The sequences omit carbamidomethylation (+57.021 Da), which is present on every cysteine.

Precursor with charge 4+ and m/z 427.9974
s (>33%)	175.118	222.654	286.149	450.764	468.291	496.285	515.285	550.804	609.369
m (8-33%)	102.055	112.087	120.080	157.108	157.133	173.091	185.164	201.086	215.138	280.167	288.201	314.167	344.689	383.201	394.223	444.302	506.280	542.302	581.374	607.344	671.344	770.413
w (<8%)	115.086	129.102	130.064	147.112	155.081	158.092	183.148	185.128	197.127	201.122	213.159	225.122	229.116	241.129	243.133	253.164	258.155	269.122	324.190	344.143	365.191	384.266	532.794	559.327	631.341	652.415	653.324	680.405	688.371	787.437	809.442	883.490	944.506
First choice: REPLLAELVEDIRR
Conf.: 99%
Mods: none; Formula: C74H129N23O23; Theoretical neutral mass: 1707.9632 Da; Precursor mass error: -1.6 ppm; Share of listed intensity explained: 92%; Backbone bonds with an ion: 11 of 13; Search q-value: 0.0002; Neutral mass: 1707.960 Da
Matched peaks:
175.118 → y1
444.302 → y3
222.654 → y3^2
559.327 → y4
280.167 → y4^2
688.371 → y5
344.689 → y5^2
787.437 → y6
394.223 → y6^2
450.764 → y7^2
515.285 → y8^2
550.804 → y9^2
607.344 → y10^2
286.149 → b2
383.201 → b3
496.285 → b4
609.369 → b5
680.405 → b6
809.442 → b7
157.108 → y1-H2O
158.092 → y1-NH3
542.302 → y4-NH3
671.344 → y5-NH3
770.413 → y6-NH3
883.490 → y7-NH3
506.280 → y8-H2O^2
269.122 → b2-NH3
365.191 → b3-H2O
258.155 → a2
468.291 → a4
581.374 → a5
652.415 → a6
157.133 → internal-LA-CO
173.091 → internal-AE-CO
185.128 → internal-LA
185.164 → internal-LV-CO
201.086 → internal-AE
201.122 → internal-VE-CO
213.159 → internal-LV
215.138 → internal-EL-CO
225.122 → internal-EL-H2O
229.116 → internal-VE
243.133 → internal-EL
314.167 → internal-LAE
344.143 → internal-VED
102.055 → E immonium
112.087 → R-NH3 immonium

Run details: Digested with trypsin. How were the spectra acquired? On Q Exactive HF, using HCD.